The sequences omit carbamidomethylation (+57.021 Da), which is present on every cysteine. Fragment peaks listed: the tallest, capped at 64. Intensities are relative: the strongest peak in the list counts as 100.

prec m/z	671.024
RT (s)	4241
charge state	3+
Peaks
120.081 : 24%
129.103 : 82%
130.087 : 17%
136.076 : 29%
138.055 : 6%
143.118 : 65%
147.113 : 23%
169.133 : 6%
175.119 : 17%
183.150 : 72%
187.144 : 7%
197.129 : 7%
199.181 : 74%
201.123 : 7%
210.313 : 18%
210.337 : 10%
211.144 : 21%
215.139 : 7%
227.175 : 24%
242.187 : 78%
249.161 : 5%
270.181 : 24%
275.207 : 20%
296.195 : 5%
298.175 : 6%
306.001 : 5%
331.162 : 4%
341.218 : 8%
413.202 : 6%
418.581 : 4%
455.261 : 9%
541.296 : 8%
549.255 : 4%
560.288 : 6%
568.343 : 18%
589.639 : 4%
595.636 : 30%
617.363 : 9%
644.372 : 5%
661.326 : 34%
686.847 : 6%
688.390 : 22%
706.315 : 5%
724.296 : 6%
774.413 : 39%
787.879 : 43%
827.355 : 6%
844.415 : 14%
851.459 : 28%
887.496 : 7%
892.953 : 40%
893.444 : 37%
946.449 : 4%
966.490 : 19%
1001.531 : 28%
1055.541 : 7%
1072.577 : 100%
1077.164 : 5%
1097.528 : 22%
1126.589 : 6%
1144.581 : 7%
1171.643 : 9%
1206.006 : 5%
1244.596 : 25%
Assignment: ILPISDKFMDYANEVKK 0.99
Modifications: none
Calculated monoisotopic mass: 2010.0496 Da
Source protein: Threonine--tRNA ligase (thrS, Q189B8)
Organism: Clostridioides difficile
Peak identities: Imm-F 120.081 | y1-H2O 129.103 | y1-NH3 130.087 | Imm-Y 136.076 | y1 147.113 | a2 199.181 | b2 227.175 | y2 275.207 | internal PIS 298.175 | internal SDK 331.162 | internal PISD 413.202 | internal PISDK 541.296 | y15 3+ 595.636 | y5 617.363 | y11 2+ 686.847 | y6 688.390 | y13 2+ 787.879 | y14 2+ 844.415 | y7 851.459 | y15 2+ 892.953 | y8 966.490 | y9 1097.528 | y10 1244.596

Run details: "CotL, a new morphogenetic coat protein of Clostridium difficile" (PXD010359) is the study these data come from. Species: Clostridioides difficile 630. Recorded for this sample: strain: 630; material: spores; extract: total spore proteins, urea 8 M. The protease here was trypsin. Acquisition details: instrument Q Exactive HF, fragmentation HCD.